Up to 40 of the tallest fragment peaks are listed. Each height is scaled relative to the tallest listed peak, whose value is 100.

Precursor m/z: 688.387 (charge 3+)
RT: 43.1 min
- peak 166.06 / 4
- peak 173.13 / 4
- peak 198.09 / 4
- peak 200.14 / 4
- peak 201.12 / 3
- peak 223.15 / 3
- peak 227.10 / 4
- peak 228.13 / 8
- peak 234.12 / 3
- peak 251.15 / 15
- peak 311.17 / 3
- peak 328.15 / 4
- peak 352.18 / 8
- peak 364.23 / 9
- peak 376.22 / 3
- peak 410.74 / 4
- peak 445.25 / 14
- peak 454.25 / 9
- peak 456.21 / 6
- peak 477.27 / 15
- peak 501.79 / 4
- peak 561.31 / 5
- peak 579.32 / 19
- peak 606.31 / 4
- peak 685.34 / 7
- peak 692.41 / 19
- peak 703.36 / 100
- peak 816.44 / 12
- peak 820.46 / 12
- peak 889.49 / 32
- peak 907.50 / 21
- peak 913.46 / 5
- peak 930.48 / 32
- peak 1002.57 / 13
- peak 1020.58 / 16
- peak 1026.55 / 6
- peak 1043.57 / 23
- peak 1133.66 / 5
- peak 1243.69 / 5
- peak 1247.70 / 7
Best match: IHISQLQSILNLPETQTK
Confidence in the match: 99%
Mods: none | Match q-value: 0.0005 | Taxon: Arabidopsis thaliana | Specificity: one end was not made by the enzyme | Residues the ladder does not order: I1-H2, S4-Q5, Q16-K18
Labelled peaks: 173.13 IS-CO internal, 200.14 LN-CO internal, 201.12 IS internal, 223.15 a2, 227.10 PE internal, 228.13 LN internal, 251.15 b2, 328.15 PET internal, 352.18 y6^2, 364.23 b3, 376.22 y3, 410.74 b7^2, 445.25 b8-H2O^2, 454.25 b8^2, 456.21 PETQ internal, 477.27 y4, 501.79 b9-H2O^2, 561.31 b5-H2O, 579.32 b5, 606.31 y5, 685.34 y6-H2O, 692.41 b6, 703.36 y6, 816.44 y7, 820.46 b7, 889.49 b8-H2O, 907.50 b8, 913.46 y8-NH3, 930.48 y8, 1002.57 b9-H2O, 1020.58 b9, 1026.55 y9-NH3, 1043.57 y9, 1133.66 b10, 1243.69 y11, 1247.70 b11

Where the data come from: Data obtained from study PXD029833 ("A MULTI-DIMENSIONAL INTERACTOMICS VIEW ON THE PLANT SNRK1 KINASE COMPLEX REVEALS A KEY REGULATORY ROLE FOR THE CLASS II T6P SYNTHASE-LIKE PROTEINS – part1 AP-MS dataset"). Material from Arabidopsis thaliana was analysed. Proteolytic enzyme: trypsin.